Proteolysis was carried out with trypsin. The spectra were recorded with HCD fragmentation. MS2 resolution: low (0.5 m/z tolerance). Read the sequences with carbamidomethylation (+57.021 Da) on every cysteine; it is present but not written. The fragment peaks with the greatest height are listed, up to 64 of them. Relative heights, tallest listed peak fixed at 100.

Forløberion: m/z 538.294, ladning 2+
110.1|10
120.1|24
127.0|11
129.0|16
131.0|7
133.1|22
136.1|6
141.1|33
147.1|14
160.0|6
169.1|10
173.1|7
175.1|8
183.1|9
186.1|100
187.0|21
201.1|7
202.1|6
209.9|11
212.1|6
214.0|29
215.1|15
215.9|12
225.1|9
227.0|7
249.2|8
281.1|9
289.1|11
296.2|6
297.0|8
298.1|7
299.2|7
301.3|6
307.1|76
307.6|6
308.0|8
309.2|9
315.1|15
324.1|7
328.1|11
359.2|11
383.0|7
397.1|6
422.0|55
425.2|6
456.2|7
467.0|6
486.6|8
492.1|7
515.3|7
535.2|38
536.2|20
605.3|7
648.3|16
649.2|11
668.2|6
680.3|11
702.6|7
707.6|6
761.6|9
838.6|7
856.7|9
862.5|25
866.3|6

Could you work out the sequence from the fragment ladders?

The precursor has m/z 538.294 and charge 2+, which gives a neutral mass of 1074.573 Da.

The y series is read from the C-terminus and starts from water plus a proton (19.018):
y1 147.1: +128.1 = K/Q
y2 307.1: +160.0 = C(+57.02)
y3 422.0: +114.9 = D
y4 535.2: +113.2 = L/I
y5 648.3: +113.1 = L/I
y7 862.5: +214.2 = possibly D + V, or L/I + T (order not shown)
Last y -> MH+ (whole peptide): 213.1 = possibly G + R, or N + V (order not shown)

Beginning at a proton (1.007), read the b ions from the N-terminus:
b2 214.0: +213.0 = possibly G + R, or N + V (order not shown)
b3 315.1: +101.1 = T

Given the precursor mass, the b ion at 315.1 and the y ion at 648.3 break bonds that are 113.2 apart: L/I

These singly charged ions give only part of the sequence: (213.0 Da)TLLLDC(K/Q). Any L could be I.

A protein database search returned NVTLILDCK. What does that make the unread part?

NV accounts for the 213.0 gap (calc. 213.111).
The peptide's calculated mass is 1074.574 Da.

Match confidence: firm, 99%
What each peak is: y1 +K 147.1, y2 +C 307.1, y3 +D 422.0, y4 +L 535.2, y5 +I 648.3, y7 +TL 862.5, b2 +NV 214.0, b3 +T 315.1, y1-H2O 129.0, y2-H2O 289.1, b3-H2O 297.0, a2 186.1